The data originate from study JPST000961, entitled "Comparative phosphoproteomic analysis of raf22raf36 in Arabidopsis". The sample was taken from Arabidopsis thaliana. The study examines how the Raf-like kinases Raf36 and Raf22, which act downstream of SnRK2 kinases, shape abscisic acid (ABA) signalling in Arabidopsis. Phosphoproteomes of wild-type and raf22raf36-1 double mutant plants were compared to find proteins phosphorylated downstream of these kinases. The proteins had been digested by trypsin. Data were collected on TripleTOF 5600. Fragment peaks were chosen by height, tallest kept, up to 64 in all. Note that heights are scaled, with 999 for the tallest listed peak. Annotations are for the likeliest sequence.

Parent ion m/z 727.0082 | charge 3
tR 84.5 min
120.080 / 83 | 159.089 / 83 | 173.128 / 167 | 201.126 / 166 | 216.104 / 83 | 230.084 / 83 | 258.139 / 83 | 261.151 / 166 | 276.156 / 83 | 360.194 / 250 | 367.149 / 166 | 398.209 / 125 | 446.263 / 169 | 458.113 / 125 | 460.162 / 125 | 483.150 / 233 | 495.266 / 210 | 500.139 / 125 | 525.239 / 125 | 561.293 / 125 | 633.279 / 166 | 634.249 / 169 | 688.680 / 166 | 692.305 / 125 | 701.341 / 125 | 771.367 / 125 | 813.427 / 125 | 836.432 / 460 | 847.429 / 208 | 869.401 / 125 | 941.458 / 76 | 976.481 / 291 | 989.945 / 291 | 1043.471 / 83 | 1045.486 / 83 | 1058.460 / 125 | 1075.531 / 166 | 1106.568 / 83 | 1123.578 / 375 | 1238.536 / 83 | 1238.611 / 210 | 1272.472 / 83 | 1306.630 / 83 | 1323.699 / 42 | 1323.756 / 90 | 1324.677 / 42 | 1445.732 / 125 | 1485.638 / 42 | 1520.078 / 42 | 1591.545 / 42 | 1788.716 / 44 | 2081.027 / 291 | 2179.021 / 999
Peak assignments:
261.151 → y3
398.209 → y4
495.266 → y5
836.432 → y8
1123.578 → y11
1323.699 → y13
813.427 → y16^2+
989.945 → y19^2+
201.126 → b2
483.150 → b4
1106.568 → y11-NH3
1045.486 → b11-H3PO4
173.128 → a2
Hits: {"SIS(ph)DASSQSLSSILNNPHGGK": "75%", "SISDAS(ph)SQSLSSILNNPHGGK": "15%", "SISDASS(ph)QSLSSILNNPHGGK": "5%"}
Same sequence; the site is what is uncertain.